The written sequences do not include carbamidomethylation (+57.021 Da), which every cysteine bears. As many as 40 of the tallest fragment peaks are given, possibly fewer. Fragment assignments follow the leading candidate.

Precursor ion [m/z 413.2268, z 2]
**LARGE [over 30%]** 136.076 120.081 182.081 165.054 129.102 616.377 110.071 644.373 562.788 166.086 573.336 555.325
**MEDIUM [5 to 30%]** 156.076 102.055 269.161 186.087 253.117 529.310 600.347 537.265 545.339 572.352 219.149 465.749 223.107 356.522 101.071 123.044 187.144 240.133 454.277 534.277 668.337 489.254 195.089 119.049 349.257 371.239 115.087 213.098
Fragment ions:
mz,ion
182.081,y1
253.117,y2
371.239,b3
573.336,b5
644.373,b6
454.277,b4-H2O
555.325,b5-H2O
545.339,a5
616.377,a6
136.076,immonium Y
Call: RTITTAY
Conf.: 0.85
Mods: none
Mass error: -0.2 ppm
Share of listed intensity explained: 40%
Backbone bonds with an ion: 3 of 6
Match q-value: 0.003
Residues whose order the peaks leave open: R1-I3

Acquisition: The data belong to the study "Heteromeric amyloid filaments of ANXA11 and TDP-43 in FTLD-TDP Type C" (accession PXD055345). Source species: Homo sapiens. Experimental condition: material: prefrontal cortex, sarkosyl-insoluble filament extract; clinical group: FTLD-TDP type C; extract: sarkosyl-insoluble, chymotrypsin digest; fraction: 1. Proteins were subjected to digestion with chymotrypsin. Instrument: Q Exactive Plus (fragmentation by HCD).